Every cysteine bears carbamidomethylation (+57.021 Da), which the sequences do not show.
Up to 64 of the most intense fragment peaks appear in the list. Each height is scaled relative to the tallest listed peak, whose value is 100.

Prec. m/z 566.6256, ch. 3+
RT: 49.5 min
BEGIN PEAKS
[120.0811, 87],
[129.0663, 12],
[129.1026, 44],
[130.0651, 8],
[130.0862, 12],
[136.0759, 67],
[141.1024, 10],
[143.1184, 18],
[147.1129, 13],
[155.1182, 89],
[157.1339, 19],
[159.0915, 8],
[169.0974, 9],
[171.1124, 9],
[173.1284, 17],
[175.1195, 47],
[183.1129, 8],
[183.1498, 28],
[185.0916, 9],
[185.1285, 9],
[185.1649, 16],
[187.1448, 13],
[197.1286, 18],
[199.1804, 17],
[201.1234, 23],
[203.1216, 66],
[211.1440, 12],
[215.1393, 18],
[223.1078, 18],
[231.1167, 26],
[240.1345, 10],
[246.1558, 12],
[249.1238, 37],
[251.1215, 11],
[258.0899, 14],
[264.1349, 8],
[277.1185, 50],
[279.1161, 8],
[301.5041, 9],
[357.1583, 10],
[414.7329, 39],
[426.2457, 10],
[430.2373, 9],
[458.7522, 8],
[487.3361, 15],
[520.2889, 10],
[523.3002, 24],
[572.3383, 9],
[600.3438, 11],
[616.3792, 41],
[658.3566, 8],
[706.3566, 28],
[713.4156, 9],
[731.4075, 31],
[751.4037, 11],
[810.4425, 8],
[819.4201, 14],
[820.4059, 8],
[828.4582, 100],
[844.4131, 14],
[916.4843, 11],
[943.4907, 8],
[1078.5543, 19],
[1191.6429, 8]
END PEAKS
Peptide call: VMFELSYPN[Deamidated]EKIAR
Match confidence: firm, 99%
Other candidates: -
Modifications: deamidation on N9; Explained intensity: 55%; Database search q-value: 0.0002; Measured neutral mass: 1696.855 Da
Assigned peaks: {"y7": 828.4582, "Imm-F": 120.0811, "Imm-Y": 136.0759, "a2": 203.1216, "int. FE": 277.1185, "y1": 175.1195, "y5": 616.3792, "y7 2+": 414.7329, "int. FE-CO": 249.1238, "y6": 731.4075, "b2": 231.1167, "int. LS": 201.1234, "int. IA-CO": 157.1339, "y9": 1078.5543, "int. LS-CO": 173.1284, "y4": 487.3361, "y2": 246.1558, "int. MF-CO": 251.1215, "int. IA": 185.1285, "y7-H2O": 810.4425, "y10": 1191.6429, "int. LS-H2O": 183.1129, "int. MF": 279.1161}

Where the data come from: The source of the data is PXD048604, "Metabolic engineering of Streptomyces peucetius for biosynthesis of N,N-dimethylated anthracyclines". Material from Streptomyces peucetius subsp. caesius was analysed. Cleaved with trypsin. The measurements used Q Exactive HF as the mass spectrometer and HCD for fragmentation.